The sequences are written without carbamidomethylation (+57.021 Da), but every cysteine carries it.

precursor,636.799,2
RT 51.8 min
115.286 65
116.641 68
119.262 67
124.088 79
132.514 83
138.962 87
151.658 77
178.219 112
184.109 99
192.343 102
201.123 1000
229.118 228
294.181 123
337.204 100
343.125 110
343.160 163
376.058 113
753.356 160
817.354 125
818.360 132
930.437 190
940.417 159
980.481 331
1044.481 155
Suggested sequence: DLNLNDM[Oxidation]FFK (confidence 0.90)
Modified residues: oxidation on M7
Molecular formula: C57H85N13O18S
Calculated mass: 1271.5856 Da
Explained intensity: 66%
Backbone bonds with an ion: 4 of 9
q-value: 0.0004
From protein: GldG (gldG, A5FGC7)
Species: Flavobacterium johnsoniae
Fragment matches: 201.123 = a2, 229.118 = b2, 294.181 = y2, 343.160 = b3, 753.356 = y6-64, 817.354 = y6, 818.360 = y6 isotope, 930.437 = y7, 980.481 = y8-64, 1044.481 = y8

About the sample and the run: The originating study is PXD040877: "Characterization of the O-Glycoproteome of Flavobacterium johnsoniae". The analysed material came from Flavobacterium johnsoniae UW101. Experimental condition: strain: UW101; extract: SDS-PAGE gel bands, trypsin digest. The proteins underwent trypsin digestion. Note that the instrument was Orbitrap Fusion Lumos.